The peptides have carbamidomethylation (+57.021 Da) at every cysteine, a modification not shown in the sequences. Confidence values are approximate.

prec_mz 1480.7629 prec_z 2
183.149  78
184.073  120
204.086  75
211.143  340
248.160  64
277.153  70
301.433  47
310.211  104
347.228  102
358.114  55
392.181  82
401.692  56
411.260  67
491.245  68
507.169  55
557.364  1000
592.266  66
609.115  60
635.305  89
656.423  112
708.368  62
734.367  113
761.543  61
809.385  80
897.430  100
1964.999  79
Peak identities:
183.149	int(PL-CO)
211.143	int(PL)
248.160	y2+
277.153	int(YL)
310.211	int(IVP)
347.228	y3+
392.181	int(YLD)
411.260	int(PLVT)
491.245	int(YLDV)
507.169	int(FDED)
557.364	y5+
635.305	b5+
656.423	y6+
734.367	b6+
897.430	b7+
1964.999	y18+
Best candidate: DKYLDVYVFGVGSEIFDEDIVPLVTK (90%)
Formula: C139H210N28O43; Precursor error: +0.2 ppm; Share of listed intensity explained: 79%; Neutral mass: 2959.511 Da; Order not shown by the fragments: D1-D5, F9-I20, P22-L23, T25-K26

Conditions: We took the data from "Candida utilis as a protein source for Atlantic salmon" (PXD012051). The sample was sourced from Salmo salar. Sample details: material: blood plasma. The digesting enzyme was trypsin. Acquisition was done on Q Exactive.